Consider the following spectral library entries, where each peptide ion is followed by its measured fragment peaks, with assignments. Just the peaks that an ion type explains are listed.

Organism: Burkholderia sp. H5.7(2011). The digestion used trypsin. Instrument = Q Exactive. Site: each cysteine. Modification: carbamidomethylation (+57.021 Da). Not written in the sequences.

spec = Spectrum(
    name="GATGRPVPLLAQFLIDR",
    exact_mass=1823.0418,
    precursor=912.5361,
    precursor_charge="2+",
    peaks=[
    (157.134,32,"LA-CO internal"),
    (158.092,40,"y1-NH3"),
    (169.134,66,"PV-CO internal"),
    (175.119,999,"y1"),
    (183.150,65,"PL-CO internal"),
    (185.129,98,"LA internal"),
    (197.130,80,"PV internal"),
    (211.145,40,"PL internal"),
    (230.114,79,"b3"),
    (276.136,32,"QF internal"),
    (403.230,35,"y3"),
    (415.241,34,"a5"),
    (426.208,38,"b5-NH3"),
    (443.236,522,"b5"),
    (517.311,75,"b11++"),
    (581.340,95,"b12++"),
    (593.356,36,"y10++"),
    (622.331,61,"b7-NH3"),
    (639.357,93,"b7"),
    (654.881,82,"b13++"),
    (711.422,34,"b14++"),
    (791.446,70,"y6"),
    (797.975,35,"y14++"),
    (903.522,133,"parent-H2O++"),
    (904.020,273,"parent-NH3++"),
    (1033.615,86,"b11"),
    (1161.673,106,"b12"),
    (1185.703,316,"y10"),
    (1381.825,637,"y12"),
    (1649.943,452,"b16")
]
)
Reliability: near certain, 99%

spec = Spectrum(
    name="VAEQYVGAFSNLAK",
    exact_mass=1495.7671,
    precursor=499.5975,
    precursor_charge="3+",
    peaks=[
    (120.081,999,"Imm-F"),
    (129.066,104,"GA internal"),
    (129.103,205,"y1-H2O"),
    (130.087,99,"y1-NH3"),
    (136.076,830,"Imm-Y"),
    (143.118,156,"a2"),
    (147.113,179,"y1"),
    (171.113,201,"b2"),
    (173.092,65,"AE-CO internal"),
    (200.139,62,"y2-H2O"),
    (201.087,133,"AE internal"),
    (202.082,87,"SN internal"),
    (207.113,57,"FS-CO internal"),
    (218.150,145,"y2"),
    (228.135,80,"NL internal"),
    (235.108,47,"FS internal"),
    (235.145,96,"YV-CO internal"),
    (240.098,129,"EQ-H2O internal"),
    (258.109,249,"EQ internal"),
    (263.139,50,"YV internal"),
    (264.136,49,"QY-CO internal"),
    (282.145,55,"b3-H2O"),
    (292.130,77,"QY internal"),
    (300.155,126,"b3"),
    (315.168,121,"SNL internal"),
    (329.146,259,"AEQ internal"),
    (331.234,118,"y3"),
    (331.679,46,"y6-NH3++"),
    (340.195,81,"y6++"),
    (349.152,104,"FSN internal"),
    (386.205,51,"SNLA internal"),
    (428.213,310,"b4"),
    (445.278,123,"y4"),
    (462.237,70,"FSNL internal"),
    (492.207,166,"AEQY internal"),
    (532.310,550,"y5"),
    (563.284,160,"a5"),
    (573.267,142,"b5-H2O"),
    (574.255,58,"b5-NH3"),
    (591.279,397,"b5"),
    (679.379,521,"y6"),
    (747.367,52,"b7"),
    (750.411,200,"y7"),
    (790.412,48,"y8-NH3"),
    (807.437,941,"y8"),
    (906.504,65,"y9")
]
)
Reliability: near certain, 99%

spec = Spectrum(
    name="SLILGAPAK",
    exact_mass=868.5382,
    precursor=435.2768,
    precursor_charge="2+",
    peaks=[
    (70.066,112,"Imm-P"),
    (84.081,39,"Imm-K-NH3"),
    (86.097,999,"Imm-L/I"),
    (129.102,89,"y1-H2O"),
    (130.086,34,"y1-NH3"),
    (141.102,29,"AP-CO internal"),
    (143.118,25,"LG-CO internal"),
    (147.113,128,"y1"),
    (169.097,50,"AP internal"),
    (171.113,10,"LG internal"),
    (173.128,787,"a2"),
    (199.180,118,"LI-CO internal"),
    (201.123,413,"b2"),
    (218.149,49,"y2"),
    (226.118,26,"GAP internal"),
    (227.175,53,"LI internal"),
    (242.150,10,"LGA internal"),
    (284.197,32,"ILG internal"),
    (297.155,26,"GAPA internal"),
    (297.193,36,"y3-H2O"),
    (314.207,77,"b3"),
    (315.202,452,"y3"),
    (386.239,36,"y4"),
    (443.260,221,"y5"),
    (556.343,186,"y6"),
    (669.431,63,"y7")
]
)
Reliability: near certain, 99%

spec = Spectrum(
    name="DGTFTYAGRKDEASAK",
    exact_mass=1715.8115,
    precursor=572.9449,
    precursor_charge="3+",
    peaks=[
    (120.081,999,"Imm-F"),
    (129.102,737,"y1-H2O"),
    (130.086,360,"y1-NH3"),
    (136.076,97,"Imm-Y"),
    (145.061,248,"a2"),
    (147.113,598,"y1"),
    (173.056,326,"b2"),
    (218.150,196,"y2"),
    (246.108,222,"a3"),
    (256.092,430,"b3-H2O"),
    (274.103,528,"b3"),
    (305.182,110,"y3"),
    (376.218,195,"y4"),
    (481.257,94,"y9++"),
    (505.262,79,"y5"),
    (516.775,291,"y10++"),
    (517.277,348,"y10++ M+1"),
    (567.269,291,"parent-NH3+++"),
    (598.306,620,"y11++"),
    (648.830,839,"y12++"),
    (713.858,320,"y13-NH3++"),
    (722.361,311,"y13++")
]
)
Reliability: near certain, 99%

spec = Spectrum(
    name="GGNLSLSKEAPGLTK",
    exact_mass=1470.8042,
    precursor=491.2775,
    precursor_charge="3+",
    peaks=[
    (115.051,283,"b2"),
    (129.103,999,"y1-H2O"),
    (130.087,132,"y1-NH3"),
    (147.113,231,"y1"),
    (201.124,212,"y4-NH3++"),
    (229.094,415,"b3"),
    (248.161,283,"y2"),
    (258.164,227,"y5++"),
    (268.165,109,"PGL internal"),
    (369.215,94,"PGLT internal"),
    (418.266,146,"y4"),
    (422.250,110,"y8++"),
    (465.768,250,"y9++"),
    (515.320,835,"y5"),
    (522.311,222,"y10++"),
    (565.825,516,"y11++"),
    (586.353,319,"y6"),
    (622.367,213,"y12++"),
    (670.866,126,"y13-NH3++"),
    (679.385,156,"y13++"),
    (697.385,96,"y7-H2O"),
    (715.402,352,"y7"),
    (843.498,134,"y8"),
    (930.527,273,"y9")
]
)
Reliability: near certain, 99%